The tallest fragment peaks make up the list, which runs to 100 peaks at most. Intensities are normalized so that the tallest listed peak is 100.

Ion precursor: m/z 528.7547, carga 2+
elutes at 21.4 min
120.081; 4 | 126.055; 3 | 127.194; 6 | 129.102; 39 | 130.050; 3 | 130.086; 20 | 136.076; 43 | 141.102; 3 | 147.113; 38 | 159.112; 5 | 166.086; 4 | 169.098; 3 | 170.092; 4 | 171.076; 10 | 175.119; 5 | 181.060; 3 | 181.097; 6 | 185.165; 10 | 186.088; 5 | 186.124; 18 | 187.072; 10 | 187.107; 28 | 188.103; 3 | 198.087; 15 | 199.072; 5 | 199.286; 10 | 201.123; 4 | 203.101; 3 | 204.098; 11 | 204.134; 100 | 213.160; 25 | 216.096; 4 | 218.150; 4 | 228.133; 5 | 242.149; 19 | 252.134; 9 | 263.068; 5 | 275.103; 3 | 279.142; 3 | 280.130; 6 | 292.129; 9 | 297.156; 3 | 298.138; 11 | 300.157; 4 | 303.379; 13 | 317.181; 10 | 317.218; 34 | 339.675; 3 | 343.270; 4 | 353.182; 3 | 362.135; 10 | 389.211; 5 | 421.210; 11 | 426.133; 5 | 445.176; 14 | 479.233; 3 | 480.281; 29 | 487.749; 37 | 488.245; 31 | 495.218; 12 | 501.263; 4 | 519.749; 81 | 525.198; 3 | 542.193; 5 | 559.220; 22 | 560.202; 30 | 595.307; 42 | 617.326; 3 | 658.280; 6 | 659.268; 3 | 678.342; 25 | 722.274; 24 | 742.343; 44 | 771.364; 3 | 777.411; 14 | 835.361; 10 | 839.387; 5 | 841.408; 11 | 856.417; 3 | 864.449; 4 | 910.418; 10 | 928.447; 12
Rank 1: QSVM[+15.9949]DYLGK
Certainty: very strong
Calculated monoisotopic mass: 1055.4957 Da
Precursor mass error: -0.9 ppm
Share of listed intensity explained: 68%
Cleavages seen: 8 of 8
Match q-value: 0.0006
Order not shown by the fragments: none
Marked peaks: {"y1-H2O": 129.10, "y1-NH3": 130.09, "immonium Y": 136.08, "y1": 147.11, "y2-H2O": 186.12, "y2-NH3": 187.11, "a2": 188.10, "b2-H2O": 198.09, "b2-NH3": 199.07, "y2": 204.13, "b2": 216.10, "int. M[+15.9949]D": 263.07, "b3-H2O": 297.16, "b3-NH3": 298.14, "y3": 317.22, "int. VM[+15.9949]D": 362.14, "y7-CH4SO^2": 389.21, "y7^2": 421.21, "int. M[+15.9949]DY": 426.13, "b4-NH3": 445.18, "y4": 480.28, "p-H2O^2": 519.75, "int. VM[+15.9949]DY": 525.20, "b5-H2O": 559.22, "b5-NH3": 560.20, "y5": 595.31, "y6-CH4SO": 678.34, "b6-H2O": 722.27, "y6": 742.34, "y7-CH4SO": 777.41, "b7-H2O": 835.36, "y7": 841.41, "y8-CH4SO": 864.45, "y8": 928.45}

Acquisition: For digestion, trypsin was used. MS/MS fragmentation: HCD.